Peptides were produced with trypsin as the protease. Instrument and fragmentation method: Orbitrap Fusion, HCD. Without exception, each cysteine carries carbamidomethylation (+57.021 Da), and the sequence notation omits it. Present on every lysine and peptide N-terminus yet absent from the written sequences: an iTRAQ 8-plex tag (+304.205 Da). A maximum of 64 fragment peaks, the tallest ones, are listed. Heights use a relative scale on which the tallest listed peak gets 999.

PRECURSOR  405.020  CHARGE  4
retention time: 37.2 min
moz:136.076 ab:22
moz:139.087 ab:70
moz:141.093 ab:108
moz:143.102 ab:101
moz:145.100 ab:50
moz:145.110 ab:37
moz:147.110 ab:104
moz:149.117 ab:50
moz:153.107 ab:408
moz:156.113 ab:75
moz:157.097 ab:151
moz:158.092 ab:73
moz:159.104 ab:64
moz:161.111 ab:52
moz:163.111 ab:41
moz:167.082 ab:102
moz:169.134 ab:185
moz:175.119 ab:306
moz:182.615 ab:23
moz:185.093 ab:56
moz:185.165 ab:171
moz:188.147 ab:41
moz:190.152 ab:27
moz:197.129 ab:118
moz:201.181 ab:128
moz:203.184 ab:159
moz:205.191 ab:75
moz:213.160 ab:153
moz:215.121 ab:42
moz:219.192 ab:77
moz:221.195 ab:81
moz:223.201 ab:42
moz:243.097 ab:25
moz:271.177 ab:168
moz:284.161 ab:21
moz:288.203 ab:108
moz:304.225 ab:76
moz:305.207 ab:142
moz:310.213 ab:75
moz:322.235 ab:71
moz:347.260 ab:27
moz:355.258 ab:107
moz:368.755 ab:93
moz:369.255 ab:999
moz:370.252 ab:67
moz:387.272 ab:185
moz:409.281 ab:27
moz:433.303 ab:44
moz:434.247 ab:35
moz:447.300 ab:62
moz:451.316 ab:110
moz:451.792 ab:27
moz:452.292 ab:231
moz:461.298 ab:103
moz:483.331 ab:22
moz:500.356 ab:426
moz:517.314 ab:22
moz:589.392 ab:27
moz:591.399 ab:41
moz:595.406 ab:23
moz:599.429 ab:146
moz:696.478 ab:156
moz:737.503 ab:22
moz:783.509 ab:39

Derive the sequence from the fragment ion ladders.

The precursor m/z of 405.020 at charge 4+ translates to a neutral mass of 1616.051 Da.

The y ladder begins at 19.018 (water plus a proton) and is read from the C-terminus:
y1 175.119: +156.101 = R
y2 288.203: +113.084 = L/I
y3 387.272: +99.069 = V
y4 500.356: +113.084 = L/I
y5 599.429: +99.073 = V
y6 696.478: +97.049 = P
y7 783.509: +87.031 = S
Whole peptide (MH+) minus the last y ion: 833.55 = possibly K(+304.21) + P, after taking off the terminal +304.21

Combined: [gap 833.55]SPVLVLR. These steps give only the mass of each gap. Each L may be isoleucine.

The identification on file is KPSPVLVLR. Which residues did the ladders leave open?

(itraq8)-K(itraq8)P weighs 833.558, for the gap of 833.55.
Whole peptide: calculated 1616.060 Da, measured 1616.051.

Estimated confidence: confident, 99%
Peak annotations:
y4	500.36
y1	175.12
internal PV-CO	169.13
y3	387.27
internal VL-CO	185.17
y2-NH3	271.18
y6	696.48
internal VL	213.16
internal PS-CO	157.10
y5	599.43
internal PV	197.13
y2	288.20
internal PS-H2O	167.08
internal PVL	310.21
y1-NH3	158.09
internal PS	185.09
y7	783.51
internal PVLV	409.28
y4-NH3	483.33
internal SPV	284.16